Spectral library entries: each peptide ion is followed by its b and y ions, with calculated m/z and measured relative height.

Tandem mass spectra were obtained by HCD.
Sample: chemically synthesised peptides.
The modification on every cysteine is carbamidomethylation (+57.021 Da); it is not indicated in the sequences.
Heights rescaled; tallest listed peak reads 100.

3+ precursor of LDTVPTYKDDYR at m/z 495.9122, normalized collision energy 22
<peaks>
175.119[1%] = y1
229.118[34%] = b2
330.166[6%] = b3
338.182[24%] = y2
348.669[1%] = y5++
429.234[2%] = b4
430.201[1%] = y6++
453.209[1%] = y3
480.725[1%] = y7++
529.251[92%] = y8++
568.236[2%] = y4
574.777[1%] = b10++
578.785[15%] = y9++
629.309[100%] = y10++
686.823[100%] = y11++
696.331[1%] = y5
859.394[1%] = y6
960.442[1%] = y7
1057.495[9%] = y8
</peaks>

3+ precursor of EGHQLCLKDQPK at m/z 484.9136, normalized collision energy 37
<peaks>
147.113[79%] = y1
244.129[12%] = y4++
244.166[100%] = y2
283.140[6%] = b5++
308.177[7%] = y5++
324.130[24%] = b3
372.224[12%] = y3
444.734[11%] = y7++
452.189[24%] = b4
487.251[55%] = y4
501.276[18%] = y8++
541.258[14%] = b9++
565.273[22%] = b5
615.346[52%] = y5
725.304[14%] = b6
728.430[24%] = y6
838.388[8%] = b7
888.461[19%] = y7
</peaks>

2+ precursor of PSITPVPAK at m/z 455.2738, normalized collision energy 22
<peaks>
147.113[13%] = y1
185.092[72%] = b2
218.150[4%] = y2
256.166[1%] = y5++
298.176[33%] = b3
306.689[1%] = y6++
315.203[71%] = y3
363.231[1%] = y7++
399.224[42%] = b4
406.747[1%] = y8++
414.271[3%] = y4
496.277[5%] = b5
511.324[84%] = y5
595.345[29%] = b6
612.372[86%] = y6
692.398[1%] = b7
725.456[90%] = y7
763.435[10%] = b8
812.488[100%] = y8
</peaks>

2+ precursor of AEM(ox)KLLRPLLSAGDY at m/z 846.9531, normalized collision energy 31
<peaks>
182.081[100%] = y1
201.087[57%] = b2
297.108[74%] = y2
348.122[53%] = b3
354.130[32%] = y3
425.167[24%] = y4
429.747[6%] = b7++
476.217[21%] = b4
512.199[33%] = y5
534.815[18%] = b9++
589.301[40%] = b5
591.357[21%] = b10++
625.283[17%] = y6
634.873[29%] = b11++
670.392[24%] = b12++
673.396[7%] = y12++
698.903[16%] = b13++
702.385[17%] = b6
746.913[22%] = y13++
756.416[64%] = b14++
811.435[8%] = y14++
835.420[35%] = y8
858.487[45%] = b7
991.521[46%] = y9
1068.623[15%] = b9
1104.605[68%] = y10
1181.708[24%] = b10
1217.689[60%] = y11
1268.740[7%] = b11
1339.777[7%] = b12
1345.784[22%] = y12
1396.798[6%] = b13
1492.819[3%] = y13
1511.825[3%] = b14
</peaks>

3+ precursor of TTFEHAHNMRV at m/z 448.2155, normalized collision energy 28
<peaks>
118.086[57%] = y1
203.103[19%] = b2
432.716[43%] = y7++
497.238[17%] = y8++
519.271[18%] = y4
570.772[100%] = y9++
621.296[40%] = y10++
656.330[20%] = y5
727.367[27%] = y6
</peaks>

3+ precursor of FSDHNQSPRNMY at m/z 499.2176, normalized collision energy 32
<peaks>
182.081[73%] = y1
235.108[8%] = b2
301.122[3%] = b5++
313.122[4%] = y2
340.663[4%] = y5++
365.151[5%] = b6++
487.194[11%] = b4
505.230[2%] = y8++
535.244[25%] = b9++
573.759[25%] = y9++
583.266[21%] = y4
592.266[95%] = b10++
601.237[16%] = b5
631.273[8%] = y10++
657.786[16%] = b11++
674.789[30%] = y11++
680.318[100%] = y5
729.295[5%] = b6
767.350[30%] = y6
816.327[3%] = b7
895.409[13%] = y7
1009.452[20%] = y8
1146.511[1%] = y9
1183.524[2%] = b10
</peaks>